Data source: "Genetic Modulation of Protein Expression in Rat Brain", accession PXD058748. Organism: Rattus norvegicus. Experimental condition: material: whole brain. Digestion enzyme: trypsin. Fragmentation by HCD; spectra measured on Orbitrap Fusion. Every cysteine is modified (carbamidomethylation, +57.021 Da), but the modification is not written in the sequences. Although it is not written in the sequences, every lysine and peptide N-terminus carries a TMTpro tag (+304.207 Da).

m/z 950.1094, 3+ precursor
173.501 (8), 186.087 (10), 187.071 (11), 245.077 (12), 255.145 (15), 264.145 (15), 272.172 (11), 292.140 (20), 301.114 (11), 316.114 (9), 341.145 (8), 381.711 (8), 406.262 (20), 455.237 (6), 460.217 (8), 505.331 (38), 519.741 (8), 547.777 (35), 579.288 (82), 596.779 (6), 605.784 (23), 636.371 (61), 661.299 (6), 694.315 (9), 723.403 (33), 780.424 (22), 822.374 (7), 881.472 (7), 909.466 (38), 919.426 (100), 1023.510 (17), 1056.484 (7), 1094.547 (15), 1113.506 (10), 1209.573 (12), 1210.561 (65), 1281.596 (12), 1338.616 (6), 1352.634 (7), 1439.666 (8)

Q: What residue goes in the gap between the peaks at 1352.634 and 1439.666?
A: Subtraction gives 87.032, which matches the residue mass of serine (S) (87.032).

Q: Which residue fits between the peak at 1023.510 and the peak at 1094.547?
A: A gap of 71.037 fits alanine (A), residue mass 71.037.

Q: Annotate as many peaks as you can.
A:
mz,ion
272.17,y2
579.29,y5
694.32,y6
822.37,y7
919.43,y8
460.22,y8++
1056.48,y9
1113.51,y10
1210.56,y11
605.78,y11++
1281.60,y12
1352.63,y13
1439.67,y14
406.26,b1
505.33,b2
636.37,b3
723.40,b4
780.42,b5
909.47,b6
1023.51,b7
1094.55,b8
1209.57,b9
1338.62,b10
255.15,y2-NH3
519.74,y9-H2O++
596.78,y11-H2O++
881.47,a6
186.09,internal NA
187.07,internal GE
245.08,internal DE
292.14,internal PGH
301.11,internal GEN
316.11,internal ADE
341.15,internal PQD

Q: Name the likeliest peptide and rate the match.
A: TVMSGENADEASAAPGHPQDGSYPR
Confidence: very strong, 99%